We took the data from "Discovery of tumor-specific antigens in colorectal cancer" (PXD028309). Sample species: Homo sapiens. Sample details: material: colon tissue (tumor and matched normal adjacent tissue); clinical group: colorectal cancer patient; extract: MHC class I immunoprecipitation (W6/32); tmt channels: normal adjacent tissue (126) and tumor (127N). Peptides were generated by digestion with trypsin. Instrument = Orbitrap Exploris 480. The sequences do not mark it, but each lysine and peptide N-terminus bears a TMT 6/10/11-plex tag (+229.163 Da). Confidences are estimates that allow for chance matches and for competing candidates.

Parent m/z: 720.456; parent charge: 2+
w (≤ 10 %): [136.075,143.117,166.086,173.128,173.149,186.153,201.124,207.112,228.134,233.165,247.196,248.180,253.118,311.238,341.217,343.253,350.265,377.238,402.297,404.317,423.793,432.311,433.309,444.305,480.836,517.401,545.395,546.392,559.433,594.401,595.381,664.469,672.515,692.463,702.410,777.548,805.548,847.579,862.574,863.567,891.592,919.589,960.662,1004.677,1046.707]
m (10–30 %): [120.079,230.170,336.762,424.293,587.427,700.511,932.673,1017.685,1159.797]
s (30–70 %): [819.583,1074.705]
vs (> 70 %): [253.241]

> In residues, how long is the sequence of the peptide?
The peptide has 9 residues.

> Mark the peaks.
y1 = 166.09; y2 = 253.12; b1 = 587.43; b2 = 700.51; b3 = 847.58; b4 = 960.66; b4(2+) = 480.84; b5 = 1017.69; b6 = 1074.71; b7(2+) = 594.40; a1 = 559.43; a2 = 672.52; a3 = 819.58; a4 = 932.67; a6 = 1046.71; int. LS-CO = 173.13; int. LS = 201.12; int. IGG = 228.13; int. IGGL = 341.22; imm(F) = 120.08; whole tag = 230.17

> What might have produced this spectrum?
1. KLFIGGLSF, 0.99